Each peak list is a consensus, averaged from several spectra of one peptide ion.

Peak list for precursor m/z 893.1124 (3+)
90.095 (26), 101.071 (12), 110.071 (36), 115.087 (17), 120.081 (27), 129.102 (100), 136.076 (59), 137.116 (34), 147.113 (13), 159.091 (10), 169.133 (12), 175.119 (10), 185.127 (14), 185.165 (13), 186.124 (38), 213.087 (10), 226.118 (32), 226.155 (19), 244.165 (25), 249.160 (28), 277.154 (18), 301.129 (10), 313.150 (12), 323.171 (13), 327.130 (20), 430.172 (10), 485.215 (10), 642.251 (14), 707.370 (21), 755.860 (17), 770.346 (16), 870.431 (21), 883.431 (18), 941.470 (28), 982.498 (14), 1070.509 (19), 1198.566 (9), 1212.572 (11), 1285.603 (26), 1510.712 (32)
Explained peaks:
129.102 y1-H2O
136.076 imm Y
1510.712 y13
941.470 y8
1285.603 y11
707.370 y6
870.431 y7
327.130 int PDN
226.155 b2
1070.509 y9
883.431 b7
755.860 y13(2+)
770.346 b6
642.251 int PDNWE
982.498 b8
147.113 y1
323.171 b3-H2O
313.150 int PQS
101.071 imm Q
430.172 int NWE
159.091 imm W
1198.566 y10
Peptide candidates: {"KPDNWEIVGKPQSQEAYGCMLRK": "almost certain"}
Explained intensity: 58%
Protein's organism: Escherichia coli

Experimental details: The biological source of the sample is Escherichia coli. Fragmentation type: HCD.